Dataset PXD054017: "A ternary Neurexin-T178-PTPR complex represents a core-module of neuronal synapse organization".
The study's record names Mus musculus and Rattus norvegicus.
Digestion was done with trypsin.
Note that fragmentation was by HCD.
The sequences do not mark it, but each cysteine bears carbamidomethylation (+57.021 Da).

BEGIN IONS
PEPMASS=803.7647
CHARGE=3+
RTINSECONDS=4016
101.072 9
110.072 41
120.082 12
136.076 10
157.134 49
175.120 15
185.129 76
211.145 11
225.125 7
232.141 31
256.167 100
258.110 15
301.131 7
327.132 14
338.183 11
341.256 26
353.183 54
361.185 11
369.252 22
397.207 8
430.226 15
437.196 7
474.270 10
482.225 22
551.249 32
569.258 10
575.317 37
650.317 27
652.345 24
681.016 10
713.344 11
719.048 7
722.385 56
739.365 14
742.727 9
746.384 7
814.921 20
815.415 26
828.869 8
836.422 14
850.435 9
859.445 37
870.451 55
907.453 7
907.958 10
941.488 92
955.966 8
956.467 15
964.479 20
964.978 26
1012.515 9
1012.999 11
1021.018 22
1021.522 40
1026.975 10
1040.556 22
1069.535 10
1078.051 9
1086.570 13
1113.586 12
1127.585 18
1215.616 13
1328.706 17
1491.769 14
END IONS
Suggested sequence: LAAILNNAHYLENLHFTIEGR
How sure: 0.99
Runners-up: none in contention
Mods: none | Molecular formula: C109H169N31O31 | Monoisotopic mass: 2408.2601 Da | Error: +5.1 ppm | Cleavages seen: 18 of 20 | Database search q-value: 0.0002 | Precursor neutral mass: 2408.272 Da
Peaks accounted for:
  110.072 Imm-H
  120.082 Imm-F
  136.076 Imm-Y
  157.134 a2
  175.120 y1
  185.129 b2
  232.141 y2
  256.167 b3
  301.131 internal HY
  341.256 a4
  353.183 y6-NH3²⁺
  361.185 y3
  369.252 b4
  430.226 y7²⁺
  474.270 y4
  575.317 y5
  722.385 y6
  746.384 y12²⁺
  814.921 y13²⁺
  815.415 y13²⁺ isotope
  850.435 y14²⁺
  859.445 y7
  907.453 y15²⁺
  907.958 y15²⁺ isotope
  955.966 y16-NH3²⁺
  956.467 y16-NH3²⁺ isotope
  964.479 y16²⁺
  964.978 y16²⁺ isotope
  1012.515 y17-NH3²⁺
  1021.018 y17²⁺
  1021.522 y17²⁺ isotope
  1086.570 y9
  1215.616 y10
  1328.706 y11
  1491.769 y12